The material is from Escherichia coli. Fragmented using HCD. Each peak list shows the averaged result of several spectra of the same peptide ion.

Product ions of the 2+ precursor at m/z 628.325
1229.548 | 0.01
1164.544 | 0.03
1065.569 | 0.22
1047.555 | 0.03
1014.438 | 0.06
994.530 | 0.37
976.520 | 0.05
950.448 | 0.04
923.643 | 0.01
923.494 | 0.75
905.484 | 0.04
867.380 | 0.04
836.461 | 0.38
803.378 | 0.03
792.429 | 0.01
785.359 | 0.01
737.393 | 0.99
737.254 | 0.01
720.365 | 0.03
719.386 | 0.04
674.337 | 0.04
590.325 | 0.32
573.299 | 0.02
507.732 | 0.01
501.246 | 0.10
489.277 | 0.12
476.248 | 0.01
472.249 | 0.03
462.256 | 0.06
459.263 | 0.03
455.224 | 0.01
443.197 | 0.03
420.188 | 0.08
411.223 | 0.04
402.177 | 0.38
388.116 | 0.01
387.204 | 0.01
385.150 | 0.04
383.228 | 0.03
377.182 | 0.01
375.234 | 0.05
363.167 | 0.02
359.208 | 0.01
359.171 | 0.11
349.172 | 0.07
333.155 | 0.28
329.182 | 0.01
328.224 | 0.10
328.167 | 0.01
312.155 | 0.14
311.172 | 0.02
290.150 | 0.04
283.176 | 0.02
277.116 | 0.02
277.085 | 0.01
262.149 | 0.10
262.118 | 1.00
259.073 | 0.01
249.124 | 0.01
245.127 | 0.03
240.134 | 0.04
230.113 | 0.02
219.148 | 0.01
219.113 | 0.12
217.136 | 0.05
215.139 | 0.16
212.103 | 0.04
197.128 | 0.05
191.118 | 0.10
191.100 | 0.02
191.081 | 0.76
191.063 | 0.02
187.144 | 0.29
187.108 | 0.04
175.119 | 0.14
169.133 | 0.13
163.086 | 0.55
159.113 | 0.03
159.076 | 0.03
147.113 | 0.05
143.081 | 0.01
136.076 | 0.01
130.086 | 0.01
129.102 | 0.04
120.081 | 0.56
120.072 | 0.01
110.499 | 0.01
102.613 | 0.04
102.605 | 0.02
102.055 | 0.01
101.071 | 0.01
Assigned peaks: {"262.118": "b(2)", "737.393": "y(6)", "191.081": "b(1)", "923.494": "y(8)", "120.081": "imm(F)", "163.086": "a(1)", "402.177": "b(4)-H2O", "836.461": "y(7)", "590.325": "y(5)", "333.155": "b(3)", "1065.569": "y(10)", "175.119": "y(1)", "489.277": "y(4)", "262.149": "y(2)", "501.246": "b(5)-H2O", "420.188": "b(4)", "462.256": "y(8)++", "375.234": "y(3)", "905.484": "y(8)-H2O", "719.386": "y(6)-H2O", "187.108": "int. SV", "212.103": "int. AAS-H2O", "720.365": "y(6)-NH3", "159.076": "int. AS", "472.249": "y(4)-NH3", "1047.555": "y(10)-H2O", "245.127": "y(2)-NH3", "159.113": "int. SV-CO", "230.113": "int. AAS", "311.172": "int. TNL-H2O", "363.167": "int. FTN", "573.299": "y(5)-NH3", "249.124": "int. FT", "329.182": "int. TNL", "476.248": "int. FTNL", "143.081": "int. AA"}
Sequences that fit:
  (+43.01)-FAASVFTNLSR | 0.99
Modified residues: carbamylation on the N-terminus | Molecular formula: C56H86N16O17 | Calculated mass: 1254.6357 Da | Cleavages seen: 10 of 10